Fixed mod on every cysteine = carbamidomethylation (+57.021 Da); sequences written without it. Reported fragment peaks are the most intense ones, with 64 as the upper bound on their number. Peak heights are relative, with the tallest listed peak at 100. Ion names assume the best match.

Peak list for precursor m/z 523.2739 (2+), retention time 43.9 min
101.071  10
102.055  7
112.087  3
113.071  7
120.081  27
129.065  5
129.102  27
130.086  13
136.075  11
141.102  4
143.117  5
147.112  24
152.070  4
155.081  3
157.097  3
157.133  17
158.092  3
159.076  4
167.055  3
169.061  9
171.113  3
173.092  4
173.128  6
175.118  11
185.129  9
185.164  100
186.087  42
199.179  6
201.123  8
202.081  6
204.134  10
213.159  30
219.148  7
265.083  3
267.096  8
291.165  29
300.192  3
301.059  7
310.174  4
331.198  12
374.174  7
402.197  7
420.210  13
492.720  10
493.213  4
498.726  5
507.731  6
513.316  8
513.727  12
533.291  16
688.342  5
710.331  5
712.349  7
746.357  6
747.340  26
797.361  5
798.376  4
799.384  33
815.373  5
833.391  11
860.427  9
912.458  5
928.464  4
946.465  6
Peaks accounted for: 147.112: y1 +K | 204.134: y2 +G | 946.465: y10 | 213.159: b2 +VI | 129.102: y1-H2O | 130.086: y1-NH3 | 815.373: y9-H2O | 310.174: b3-H2O | 185.164: a2 | 300.192: a3
Best hit: VIDM[Oxidation]AAAPGGK
Probability correct: 90%
Chemical formula: C44H76N12O15S; Theoretical neutral mass: 1044.5274 Da; Precursor error: +5.6 ppm; Matched intensity: 31%; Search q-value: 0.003; From protein: 3'-phosphate/5'-hydroxy nucleic acid ligase (AXG93_93s1330, A0A176WT43); Protein positions: 454-464; Protein's organism: Marchantia polymorpha; Observed mass: 1044.533 Da; Stretches of unproven order: D3-G9

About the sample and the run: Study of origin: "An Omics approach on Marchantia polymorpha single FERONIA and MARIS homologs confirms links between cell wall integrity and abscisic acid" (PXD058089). Taxonomy: Marchantia polymorpha. The digestion used trypsin. The instrument was Q Exactive Plus, and the fragmentation method was HCD.